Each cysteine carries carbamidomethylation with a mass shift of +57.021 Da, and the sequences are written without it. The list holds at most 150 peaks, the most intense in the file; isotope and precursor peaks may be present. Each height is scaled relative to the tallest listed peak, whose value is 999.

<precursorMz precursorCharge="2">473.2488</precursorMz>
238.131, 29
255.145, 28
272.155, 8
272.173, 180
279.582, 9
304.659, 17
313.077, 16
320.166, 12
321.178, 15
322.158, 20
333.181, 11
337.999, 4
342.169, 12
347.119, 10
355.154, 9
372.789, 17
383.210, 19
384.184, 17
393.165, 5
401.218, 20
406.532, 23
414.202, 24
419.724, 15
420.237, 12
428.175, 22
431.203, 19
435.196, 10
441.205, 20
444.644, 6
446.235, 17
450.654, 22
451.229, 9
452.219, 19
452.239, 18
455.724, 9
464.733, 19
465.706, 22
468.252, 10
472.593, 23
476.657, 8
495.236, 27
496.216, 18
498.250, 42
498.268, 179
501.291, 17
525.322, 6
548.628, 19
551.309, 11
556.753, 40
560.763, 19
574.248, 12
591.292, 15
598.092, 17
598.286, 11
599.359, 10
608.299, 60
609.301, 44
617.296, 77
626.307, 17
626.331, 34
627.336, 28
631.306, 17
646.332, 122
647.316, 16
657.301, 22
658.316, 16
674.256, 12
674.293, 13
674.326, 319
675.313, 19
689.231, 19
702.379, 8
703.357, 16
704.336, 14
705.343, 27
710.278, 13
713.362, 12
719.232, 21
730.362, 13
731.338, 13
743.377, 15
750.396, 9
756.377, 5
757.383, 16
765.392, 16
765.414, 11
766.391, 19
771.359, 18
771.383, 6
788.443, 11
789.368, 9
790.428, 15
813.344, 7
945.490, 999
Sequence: YRQPEPR [very likely]
Mods: none
Chemical formula: C41H64N14O12
Protein's organism: Caulobacter vibrioides
Precursor neutral mass: 944.483 Da
Order taken from the database: Y1-R2
Fragment assignments:
m/z 255.15: y2-NH3
m/z 272.17: y2
m/z 304.66: y5-H2O^2
m/z 320.17: b2
m/z 383.21: y3-H2O
m/z 384.18: y3-NH3
m/z 401.22: y3
m/z 420.24: a3
m/z 431.20: b3-NH3
m/z 452.22: internal-QPEP
m/z 464.73: precursor-NH3^2
m/z 498.27: y4
m/z 626.33: y5
m/z 627.34: y5+i
m/z 646.33: a5
m/z 657.30: b5-NH3
m/z 674.33: b5
m/z 765.39: y6-NH3
m/z 771.38: b6
m/z 945.49: precursor

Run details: Sample: Caulobacter vibrioides NA1000. Sample details: strain: NA1000; medium: PYE. Protease for the digest: trypsin. The experiment used timsTOF Pro as its mass spectrometer.